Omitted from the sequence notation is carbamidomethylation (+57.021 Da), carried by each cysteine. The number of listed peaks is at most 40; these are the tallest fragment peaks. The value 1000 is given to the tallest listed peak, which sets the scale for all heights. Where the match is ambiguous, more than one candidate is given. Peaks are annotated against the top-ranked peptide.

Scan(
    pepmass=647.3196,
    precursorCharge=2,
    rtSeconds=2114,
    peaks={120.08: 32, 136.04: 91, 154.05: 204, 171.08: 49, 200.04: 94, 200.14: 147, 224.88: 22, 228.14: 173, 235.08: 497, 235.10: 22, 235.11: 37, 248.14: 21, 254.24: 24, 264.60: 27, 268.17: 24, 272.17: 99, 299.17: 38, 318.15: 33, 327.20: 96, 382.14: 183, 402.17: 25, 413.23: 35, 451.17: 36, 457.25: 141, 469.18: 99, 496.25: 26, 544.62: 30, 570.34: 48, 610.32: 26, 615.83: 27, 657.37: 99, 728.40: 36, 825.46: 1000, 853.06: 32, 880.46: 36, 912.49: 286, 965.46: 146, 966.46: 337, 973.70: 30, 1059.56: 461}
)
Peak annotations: 825.46 = y8; 235.08 = b2; 1059.56 = y10; 912.49 = y9; 382.14 = b3; 457.25 = y4; 469.18 = b4; 272.17 = y2; 657.37 = y6; 171.08 = b2-CH4SO; 570.34 = y5; 299.17 = internal-IGQ; 235.11 = internal-FS; 451.17 = b4-H2O; 728.40 = y7; 413.23 = y8²⁺; 318.15 = b3-CH4SO; 120.08 = imm(F)
Candidate peptides:
* SM[Oxidation]FSPASIGQPR (confidence 0.99)
Molecular formula: C55H88N16O18S; Matched intensity: 66%; Bonds covered: 8 of 11; Source protein: Nucleoporin NUP35 (NUP35, Q8NFH5); Protein positions: 135-146; Taxon: Homo sapiens; Residues whose order the peaks leave open: S1-M2, G9-Q10, P11-R12

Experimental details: The sample analysed here came from Homo sapiens. Fragmentation technique: HCD.